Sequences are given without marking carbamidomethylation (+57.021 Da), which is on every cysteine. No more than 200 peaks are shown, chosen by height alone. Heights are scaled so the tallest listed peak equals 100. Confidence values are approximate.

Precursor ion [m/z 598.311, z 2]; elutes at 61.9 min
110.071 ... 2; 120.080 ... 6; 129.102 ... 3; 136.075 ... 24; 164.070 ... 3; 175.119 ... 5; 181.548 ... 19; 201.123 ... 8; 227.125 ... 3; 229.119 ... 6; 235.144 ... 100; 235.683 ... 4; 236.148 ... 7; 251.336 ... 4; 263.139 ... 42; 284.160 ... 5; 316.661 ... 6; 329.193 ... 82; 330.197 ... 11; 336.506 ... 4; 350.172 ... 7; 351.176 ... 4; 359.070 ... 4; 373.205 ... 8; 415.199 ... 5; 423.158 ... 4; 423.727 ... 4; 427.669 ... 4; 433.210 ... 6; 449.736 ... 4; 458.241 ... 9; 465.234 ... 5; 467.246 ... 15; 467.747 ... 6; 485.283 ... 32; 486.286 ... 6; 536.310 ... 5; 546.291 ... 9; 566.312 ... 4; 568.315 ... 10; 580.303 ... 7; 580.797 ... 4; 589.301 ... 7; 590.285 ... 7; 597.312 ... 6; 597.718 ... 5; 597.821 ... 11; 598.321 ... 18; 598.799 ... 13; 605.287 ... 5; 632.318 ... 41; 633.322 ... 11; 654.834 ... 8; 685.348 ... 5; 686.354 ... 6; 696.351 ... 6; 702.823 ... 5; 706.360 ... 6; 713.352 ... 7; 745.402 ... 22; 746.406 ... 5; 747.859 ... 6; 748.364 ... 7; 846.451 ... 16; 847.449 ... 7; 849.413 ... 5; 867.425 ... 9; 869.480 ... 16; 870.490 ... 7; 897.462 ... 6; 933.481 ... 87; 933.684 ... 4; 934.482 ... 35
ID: YVSTLM[Oxidation]GVPGR, confident
Mods: oxidation on M6 | Theoretical neutral mass: 1194.6067 Da | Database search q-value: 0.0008 | Protein match: Eukaryotic translation initiation factor 3 subunit F (Eif3f, Q9DCH4) | Species: Mus musculus | Order not fixed by the main ion series: Y1-V2, G7-V8, P9-G10
Labelled peaks: 136.075 is immonium Y, 175.119 is y1, 235.144 is a2, 236.148 is a2 iso1, 263.139 is b2, 316.661 is y6^2, 329.193 is y3, 330.197 is y3 iso1, 350.172 is b3, 351.176 is b3 iso1, 373.205 is y7^2, 423.727 is y8^2, 433.210 is b4-18, 458.241 is y9-18^2, 467.246 is y9^2, 467.747 is y9^2 iso1, 485.283 is y5, 486.286 is y5 iso1, 546.291 is b5-18, 566.312 is p-64^2, 589.301 is p-18^2, 632.318 is y6, 633.322 is y6 iso1, 745.402 is y7, 746.406 is y7 iso1, 846.451 is y8, 847.449 is y8 iso1, 849.413 is b8-18, 867.425 is b8, 869.480 is y9-64, 870.490 is y9-64 iso1, 933.481 is y9, 934.482 is y9 iso1

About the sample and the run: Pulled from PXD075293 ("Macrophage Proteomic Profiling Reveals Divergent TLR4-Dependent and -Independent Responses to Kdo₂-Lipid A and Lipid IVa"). Sample from Mus musculus. Recorded for this sample: strain: immortalized bone-marrow-derived macrophages (iBMDM); material: cells; genotype: AOAH knockout; treatment: Pam3CSK4 priming then transfected Kdo2-lipid A (double stimulation); time: 6 h priming then 24 h transfection. Digestion of the proteins employed trypsin. The peptide ions were fragmented by HCD; the mass spectrometer was LTQ Orbitrap Elite.